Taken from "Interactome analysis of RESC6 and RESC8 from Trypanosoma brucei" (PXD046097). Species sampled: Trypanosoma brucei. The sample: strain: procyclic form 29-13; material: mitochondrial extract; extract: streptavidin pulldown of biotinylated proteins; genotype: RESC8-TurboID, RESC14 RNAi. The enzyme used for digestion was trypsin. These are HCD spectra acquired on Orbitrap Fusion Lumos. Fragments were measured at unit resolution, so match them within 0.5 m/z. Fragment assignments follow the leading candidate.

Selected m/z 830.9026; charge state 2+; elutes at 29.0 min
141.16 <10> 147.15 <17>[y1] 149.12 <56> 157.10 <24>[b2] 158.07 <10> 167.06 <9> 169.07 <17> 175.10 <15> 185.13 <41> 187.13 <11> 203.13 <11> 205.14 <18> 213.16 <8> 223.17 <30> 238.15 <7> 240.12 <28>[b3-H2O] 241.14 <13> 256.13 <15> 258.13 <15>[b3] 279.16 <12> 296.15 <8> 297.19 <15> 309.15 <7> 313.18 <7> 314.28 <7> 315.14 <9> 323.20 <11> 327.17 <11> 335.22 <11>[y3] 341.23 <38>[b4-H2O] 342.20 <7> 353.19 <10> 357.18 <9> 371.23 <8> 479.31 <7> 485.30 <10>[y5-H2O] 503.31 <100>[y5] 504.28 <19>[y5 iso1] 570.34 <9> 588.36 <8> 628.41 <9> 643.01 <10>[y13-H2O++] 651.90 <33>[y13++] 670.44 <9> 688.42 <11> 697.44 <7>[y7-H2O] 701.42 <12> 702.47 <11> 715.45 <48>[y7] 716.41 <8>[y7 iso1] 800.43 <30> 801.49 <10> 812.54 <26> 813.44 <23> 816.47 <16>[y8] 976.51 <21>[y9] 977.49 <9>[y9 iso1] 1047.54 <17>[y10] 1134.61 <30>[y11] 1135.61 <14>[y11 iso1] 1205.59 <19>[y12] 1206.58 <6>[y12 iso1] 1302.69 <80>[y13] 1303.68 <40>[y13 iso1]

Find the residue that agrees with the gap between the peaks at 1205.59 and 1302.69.
Gap 97.10: proline (P), residue mass 97.05.

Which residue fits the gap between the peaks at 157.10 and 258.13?
Peak-to-peak difference 101.03; matches threonine (T), residue mass 101.05.

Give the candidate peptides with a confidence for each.
1. GVTTPASAC(+57.02)TPDPASTK [99%]